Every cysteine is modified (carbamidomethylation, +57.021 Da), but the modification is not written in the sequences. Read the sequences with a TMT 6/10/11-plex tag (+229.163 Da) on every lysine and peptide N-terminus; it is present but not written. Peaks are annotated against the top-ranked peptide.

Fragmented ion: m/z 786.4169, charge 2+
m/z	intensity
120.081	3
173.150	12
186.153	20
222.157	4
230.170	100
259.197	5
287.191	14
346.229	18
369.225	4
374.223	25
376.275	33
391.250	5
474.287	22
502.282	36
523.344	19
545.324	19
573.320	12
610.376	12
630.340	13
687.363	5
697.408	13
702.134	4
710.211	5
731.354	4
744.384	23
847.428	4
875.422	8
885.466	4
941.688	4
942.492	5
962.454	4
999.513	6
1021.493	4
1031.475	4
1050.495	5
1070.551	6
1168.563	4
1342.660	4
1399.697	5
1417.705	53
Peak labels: 376.28 [y1], 523.34 [y2], 610.38 [y3], 697.41 [y4], 885.47 [y6], 942.49 [y7], 999.51 [y8], 1070.55 [y9], 287.19 [b1], 374.22 [b2], 502.28 [b3], 573.32 [b4], 630.34 [b5], 687.36 [b6], 744.38 [b7], 875.42 [b8], 962.45 [b9], 1031.48 [b10-H2O], 259.20 [a1], 346.23 [a2], 474.29 [a3], 545.32 [a4], 847.43 [a8], 120.08 [Imm-F], 230.17 [cleaved tag]
Suggested sequence: GSQAGGGMSSFK [0.99]
Elemental formula: C61[13C]8H112N16[15N]2O21S
Calculated mass: 1570.8179 Da
Precursor mass error: +0.8 ppm
Intensity explained: 75%
Bonds covered: 11 of 11
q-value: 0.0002
Protein's organism: Mus musculus
Precursor neutral mass: 1570.819 Da

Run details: Source species: Mus musculus. The protease used was trypsin. Measurements were performed with Q Exactive HF as the instrument.